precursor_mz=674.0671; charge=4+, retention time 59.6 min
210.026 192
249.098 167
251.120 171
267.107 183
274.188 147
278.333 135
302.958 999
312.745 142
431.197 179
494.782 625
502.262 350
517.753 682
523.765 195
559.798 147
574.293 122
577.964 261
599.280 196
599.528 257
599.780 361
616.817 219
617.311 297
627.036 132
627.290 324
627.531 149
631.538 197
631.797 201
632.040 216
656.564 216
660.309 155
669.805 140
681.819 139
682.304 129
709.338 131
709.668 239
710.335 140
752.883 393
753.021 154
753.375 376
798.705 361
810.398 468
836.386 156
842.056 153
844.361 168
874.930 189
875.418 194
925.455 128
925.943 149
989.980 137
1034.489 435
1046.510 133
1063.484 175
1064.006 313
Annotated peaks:
494.782: y8 2+
616.817: y10 2+ +DE
752.883: y13 2+ +GSK
502.262: y13 3+
810.398: y14 2+ +D
874.930: y15 2+ +E
925.455: y16 2+ +T
617.311: y16 3+
989.980: y17 2+ +E
660.309: y17 3+
1063.484: y18 2+ +F
709.338: y18 3+
753.021: y19 3+ +M
798.705: y20 3+ +H
599.280: y20 4+
631.538: y21 4+ +E
844.361: b7
669.805: p-NH3 4+
599.528: y20 4+ 13C
599.780: y20 4+ 13C2
709.668: y18 3+ 13C
What it could be:
#1 AVEHMFETEDGSKDEWRGMVLAR, high, 90%
Mods: none | Monoisotopic mass: 2692.2374 Da | Precursor mass error: +0.7 ppm | Intensity explained: 42% | Backbone bonds with an ion: 11 of 22 | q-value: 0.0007 | Source protein: Spindlin-1 (SPIN1, Q9Y657) | Position in protein: 136-158 | Taxon: Homo sapiens | Observed mass: 2692.239 Da

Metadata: Organism: Homo sapiens. Affinity purification–mass spectrometry to identify interaction partners of the histone acetyltransferase KAT6A. FLAG-HA-tagged wild-type KAT6A, a winged helix WH1 KQ-AA DNA-binding mutant and a FLAG-HA-GFP control were stably expressed in HEK293 cells and immunoprecipitated, in biological triplicates. Proteolysis: trypsin. Which instrument and fragmentation? Q Exactive HF and HCD.